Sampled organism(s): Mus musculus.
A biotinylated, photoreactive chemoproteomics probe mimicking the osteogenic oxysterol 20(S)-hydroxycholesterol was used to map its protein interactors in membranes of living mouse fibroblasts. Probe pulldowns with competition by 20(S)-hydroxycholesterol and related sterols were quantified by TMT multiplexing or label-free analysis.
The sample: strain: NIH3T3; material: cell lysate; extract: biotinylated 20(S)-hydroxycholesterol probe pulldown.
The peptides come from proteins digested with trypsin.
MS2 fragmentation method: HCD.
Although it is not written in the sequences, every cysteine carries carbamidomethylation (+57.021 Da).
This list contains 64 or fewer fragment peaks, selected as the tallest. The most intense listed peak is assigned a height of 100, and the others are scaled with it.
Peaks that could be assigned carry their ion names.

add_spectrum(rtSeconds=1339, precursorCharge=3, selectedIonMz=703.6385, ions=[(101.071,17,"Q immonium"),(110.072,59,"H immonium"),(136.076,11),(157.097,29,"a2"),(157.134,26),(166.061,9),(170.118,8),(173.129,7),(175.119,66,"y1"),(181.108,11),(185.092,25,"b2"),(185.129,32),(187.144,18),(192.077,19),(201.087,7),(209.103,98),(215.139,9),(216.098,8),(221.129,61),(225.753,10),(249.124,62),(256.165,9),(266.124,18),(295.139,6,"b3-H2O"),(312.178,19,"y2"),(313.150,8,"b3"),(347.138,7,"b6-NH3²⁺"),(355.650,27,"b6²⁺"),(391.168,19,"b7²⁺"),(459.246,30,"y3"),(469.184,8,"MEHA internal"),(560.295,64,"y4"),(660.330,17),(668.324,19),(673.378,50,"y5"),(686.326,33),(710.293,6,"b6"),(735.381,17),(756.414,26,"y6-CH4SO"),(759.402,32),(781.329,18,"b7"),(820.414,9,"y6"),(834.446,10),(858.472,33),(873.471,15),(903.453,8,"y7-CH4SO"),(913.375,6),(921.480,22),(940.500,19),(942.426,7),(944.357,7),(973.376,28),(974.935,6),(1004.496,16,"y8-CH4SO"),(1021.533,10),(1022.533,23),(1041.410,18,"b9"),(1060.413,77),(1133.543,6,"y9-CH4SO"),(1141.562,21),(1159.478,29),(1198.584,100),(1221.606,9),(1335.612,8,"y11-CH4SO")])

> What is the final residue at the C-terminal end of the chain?
That is arginine (R).

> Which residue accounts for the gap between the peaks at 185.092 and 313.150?
The residue matching the gap of 128.058 is glutamine (Q), residue mass 128.059.

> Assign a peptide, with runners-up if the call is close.
PSQMEHAMETM[Oxidation]M[Oxidation]LTFHR [probable, 90%] or PSQMEHAM[Oxidation]ETMM[Oxidation]LTFHR [unlikely, 5%]
These differ only in where the modification sits.

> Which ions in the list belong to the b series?
b2, b3, b6, b7 and b9.